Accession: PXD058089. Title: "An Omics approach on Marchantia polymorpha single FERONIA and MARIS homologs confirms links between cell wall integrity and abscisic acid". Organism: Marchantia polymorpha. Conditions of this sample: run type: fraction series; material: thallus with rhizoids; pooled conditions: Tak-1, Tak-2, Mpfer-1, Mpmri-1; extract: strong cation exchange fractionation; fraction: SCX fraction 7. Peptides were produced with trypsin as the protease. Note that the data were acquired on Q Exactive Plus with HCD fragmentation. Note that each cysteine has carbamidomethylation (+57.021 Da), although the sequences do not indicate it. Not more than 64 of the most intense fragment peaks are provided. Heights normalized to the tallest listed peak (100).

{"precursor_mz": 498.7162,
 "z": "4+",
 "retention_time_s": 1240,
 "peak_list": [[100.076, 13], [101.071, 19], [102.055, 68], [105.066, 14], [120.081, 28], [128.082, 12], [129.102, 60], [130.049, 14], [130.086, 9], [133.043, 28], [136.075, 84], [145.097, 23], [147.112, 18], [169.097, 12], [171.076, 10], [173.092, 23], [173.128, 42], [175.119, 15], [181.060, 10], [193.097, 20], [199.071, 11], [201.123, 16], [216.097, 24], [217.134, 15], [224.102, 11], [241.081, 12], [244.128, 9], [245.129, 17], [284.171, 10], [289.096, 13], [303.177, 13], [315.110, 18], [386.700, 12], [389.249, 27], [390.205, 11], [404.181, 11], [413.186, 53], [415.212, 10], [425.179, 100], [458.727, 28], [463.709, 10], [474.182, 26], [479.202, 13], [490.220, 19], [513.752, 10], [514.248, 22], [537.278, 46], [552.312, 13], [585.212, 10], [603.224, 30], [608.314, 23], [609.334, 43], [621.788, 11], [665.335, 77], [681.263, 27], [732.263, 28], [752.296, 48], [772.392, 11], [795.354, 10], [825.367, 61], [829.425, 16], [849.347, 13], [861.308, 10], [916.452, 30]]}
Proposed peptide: KDDDEEESQSGYGYGGKK - confident, 99%
Calculated mass: 1990.8392 Da
Precursor mass error: -1.8 ppm
Matched intensity: 40%
From protein: Uncharacterized protein (AXG93_1998s1250, A0A176VPV7)
Organism: Marchantia polymorpha
Precursor neutral mass: 1990.836 Da
Residues whose order the peaks leave open: K1-D2, S8-Q9, G15-K17
Labelled peaks: {"101.071": "immonium Q", "102.055": "immonium E", "129.102": "y1-H2O+", "130.086": "y1-NH3+", "136.075": "immonium Y", "147.112": "y1+", "171.076": "b3-H2O++", "244.128": "b2+", "386.700": "y7++", "389.249": "y4+", "415.212": "y8++", "458.727": "y9++", "474.182": "b4+", "513.752": "y10-H2O++", "514.248": "y10-NH3++", "552.312": "y5+", "585.212": "b5-H2O+", "603.224": "b5+", "609.334": "y6+", "621.788": "y12-H2O++", "732.263": "b6+", "772.392": "y7+", "829.425": "y8+", "861.308": "b7+", "916.452": "y9+"}
Probable co-eluting peptide: ATCGAFTNR/2 at m/z 499.23, with b2+ 173.092, y1+ 175.119, y4+ 537.278, y5+ 608.314, y6+ 665.335, y7+ 825.367